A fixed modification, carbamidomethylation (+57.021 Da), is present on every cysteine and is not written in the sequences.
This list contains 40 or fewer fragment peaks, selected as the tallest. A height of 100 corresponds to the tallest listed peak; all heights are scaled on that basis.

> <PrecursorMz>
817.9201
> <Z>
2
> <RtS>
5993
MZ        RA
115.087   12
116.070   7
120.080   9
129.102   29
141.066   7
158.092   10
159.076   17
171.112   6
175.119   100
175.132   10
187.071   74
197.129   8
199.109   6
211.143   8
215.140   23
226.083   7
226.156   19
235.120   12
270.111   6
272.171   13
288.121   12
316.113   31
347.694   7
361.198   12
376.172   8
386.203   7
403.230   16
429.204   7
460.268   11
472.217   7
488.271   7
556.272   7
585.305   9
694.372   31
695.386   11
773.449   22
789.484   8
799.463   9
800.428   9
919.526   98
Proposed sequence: GEEITADPKPHVWR, probability 99%
Theoretical neutral mass: 1633.8213 Da | Mass error: +2.7 ppm | Cleavages seen: 7 of 13 | Specificity: one end was not made by the enzyme
What each peak is: 175.119 is y1 +R | 361.198 is y2 +W | 460.268 is y3 +V | 694.372 is y5 +PH | 919.526 is y7 +PK | 187.071 is b2 +GE | 316.113 is b3 +E | 158.092 is y1-NH3 | 159.076 is a2 | 288.121 is a3 | 197.129 is int IT-H2O | 215.140 is int IT | 226.156 is int PK | 235.120 is int PH

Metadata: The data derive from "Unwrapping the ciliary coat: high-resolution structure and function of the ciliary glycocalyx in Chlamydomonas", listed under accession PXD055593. Organism: Chlamydomonas reinhardtii. The proteins underwent trypsin digestion. Acquisition details: instrument Q Exactive HF, fragmentation HCD.